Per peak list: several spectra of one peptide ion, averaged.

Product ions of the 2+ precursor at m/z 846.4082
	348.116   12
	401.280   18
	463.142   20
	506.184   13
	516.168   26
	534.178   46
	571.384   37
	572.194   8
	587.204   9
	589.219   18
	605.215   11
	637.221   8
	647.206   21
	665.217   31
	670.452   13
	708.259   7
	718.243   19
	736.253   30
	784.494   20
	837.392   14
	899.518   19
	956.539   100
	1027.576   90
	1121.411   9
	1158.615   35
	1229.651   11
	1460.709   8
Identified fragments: 401.280 y3 +LLR, 571.384 y5 +GL, 670.452 y6 +V, 784.494 y7 +N, 899.518 y8 +D, 956.539 y9 +G, 1027.576 y10 +A, 1158.615 y11 +M, 1229.651 y12 +A, 348.116 b3 +TMD, 463.142 b4 +D, 534.178 b5 +A, 665.217 b6 +M, 736.253 b7 +A, 1121.411 b11, 516.168 b5-H2O, 647.206 b6-H2O, 718.243 b7-H2O, 506.184 a5, 637.221 a6, 708.259 a7, 837.392 parent-H2O++
Leading candidate: TMDDAMAGDNVGLLLR - confident
Formula: C69H118N20O25S2
Explained intensity: 92%
Cleavages seen: 10 of 15
Order not fixed by the main ion series: T1-D3, G12-L13, L14-R16

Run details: The sample was sourced from Zea mays. The method of fragmentation was CID.